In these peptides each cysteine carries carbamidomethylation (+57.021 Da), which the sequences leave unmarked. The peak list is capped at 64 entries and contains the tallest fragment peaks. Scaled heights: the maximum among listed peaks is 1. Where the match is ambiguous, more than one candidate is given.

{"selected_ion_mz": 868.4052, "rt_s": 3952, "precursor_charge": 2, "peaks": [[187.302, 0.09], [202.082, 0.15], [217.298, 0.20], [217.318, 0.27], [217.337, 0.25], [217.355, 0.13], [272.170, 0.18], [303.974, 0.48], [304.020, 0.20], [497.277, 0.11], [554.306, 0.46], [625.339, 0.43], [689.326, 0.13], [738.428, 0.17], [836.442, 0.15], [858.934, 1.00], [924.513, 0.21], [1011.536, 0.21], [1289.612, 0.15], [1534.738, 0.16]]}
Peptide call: NSSSADYSWLAGPQPR
Confidence: firm
Calculated monoisotopic mass: 1734.7962 Da; Mass error: -0.2 ppm; Bond coverage: 9 of 15; Protein: RD3 domain-containing protein (wu:fk56e01, A3KNK2); Protein's organism: Danio rerio; Precursor neutral mass: 1734.796 Da
Annotation: 554.306 [y(5)] | 625.339 [y(6)] | 924.513 [y(8)] | 1011.536 [y(9)] | 272.170 [y(2)] | 738.428 [y(7)] | 1534.738 [y(14)] | 1289.612 [y(11)] | 202.082 [b(2)] | 497.277 [y(4)]

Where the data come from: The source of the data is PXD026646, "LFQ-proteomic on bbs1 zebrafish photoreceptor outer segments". In terms of species, the sample is from Danio rerio. Recorded for this sample: material: photoreceptor outer segments (retina); genotype: bbs1 knockout; time: adult, 5 months; extract: sucrose gradient enriched outer segments. Digestion enzyme: trypsin. For these measurements the instrument was Q Exactive HF and fragmentation was done by HCD.